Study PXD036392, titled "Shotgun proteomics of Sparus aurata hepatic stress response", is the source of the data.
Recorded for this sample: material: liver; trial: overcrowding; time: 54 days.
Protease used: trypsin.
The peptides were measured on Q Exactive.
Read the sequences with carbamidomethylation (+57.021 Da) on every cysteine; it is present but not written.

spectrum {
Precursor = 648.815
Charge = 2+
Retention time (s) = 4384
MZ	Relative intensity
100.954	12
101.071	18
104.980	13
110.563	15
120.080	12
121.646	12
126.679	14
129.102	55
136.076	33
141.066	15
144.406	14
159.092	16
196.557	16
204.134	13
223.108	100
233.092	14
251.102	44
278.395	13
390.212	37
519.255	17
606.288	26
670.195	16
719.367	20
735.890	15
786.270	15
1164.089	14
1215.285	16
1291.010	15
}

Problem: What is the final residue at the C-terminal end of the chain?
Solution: K = lysine.

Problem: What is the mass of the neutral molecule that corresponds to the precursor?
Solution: 1295.615 Da = 2 × (m/z − 1.00728).

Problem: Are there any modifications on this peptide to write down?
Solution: No reportable modification.

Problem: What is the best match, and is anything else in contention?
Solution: SYAQQLSEWGK
Est. probability: 99%

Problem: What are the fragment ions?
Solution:
101.071 immonium Q
129.102 y1-H2O+
136.076 immonium Y
159.092 immonium W
204.134 y2+
223.108 a2+
233.092 b2-H2O+
251.102 b2+
390.212 y3+
519.255 y4+
606.288 y5+
719.367 y6+

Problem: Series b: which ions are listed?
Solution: b2.